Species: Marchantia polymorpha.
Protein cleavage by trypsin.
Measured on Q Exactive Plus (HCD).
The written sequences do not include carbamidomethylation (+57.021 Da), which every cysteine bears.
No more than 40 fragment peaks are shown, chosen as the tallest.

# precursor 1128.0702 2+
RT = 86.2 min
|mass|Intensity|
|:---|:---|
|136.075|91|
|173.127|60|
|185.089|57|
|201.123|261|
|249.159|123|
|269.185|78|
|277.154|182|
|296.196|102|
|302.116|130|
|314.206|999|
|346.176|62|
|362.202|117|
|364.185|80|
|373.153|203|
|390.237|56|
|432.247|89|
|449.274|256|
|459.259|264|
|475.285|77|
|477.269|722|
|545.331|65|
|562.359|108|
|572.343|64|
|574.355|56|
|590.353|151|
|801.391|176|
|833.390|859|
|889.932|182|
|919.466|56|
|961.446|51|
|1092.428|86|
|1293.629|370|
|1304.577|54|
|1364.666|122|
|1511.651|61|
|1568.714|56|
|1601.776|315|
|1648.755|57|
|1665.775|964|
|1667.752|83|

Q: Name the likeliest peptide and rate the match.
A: SLLYIPGM(ox)APYNTEDVLSQK
How sure: confident

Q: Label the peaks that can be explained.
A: {"136.08": "imm. Y", "173.13": "a2", "201.12": "b2", "249.16": "LY-CO internal", "277.15": "LY internal", "296.20": "b3-H2O", "302.12": "PGM(ox) internal", "314.21": "b3", "362.20": "y3", "373.15": "PGM(ox)A internal", "390.24": "LLY internal", "449.27": "a4", "459.26": "b4-H2O", "475.29": "y4", "477.27": "b4", "562.36": "a5", "572.34": "b5-H2O", "574.36": "y5", "590.35": "b5", "801.39": "y7-NH3", "833.39": "y15++", "889.93": "y16++", "919.47": "y8", "1293.63": "y11", "1364.67": "y12", "1568.71": "y14", "1601.78": "y15-CH4SO", "1648.76": "y15-NH3", "1665.78": "y15"}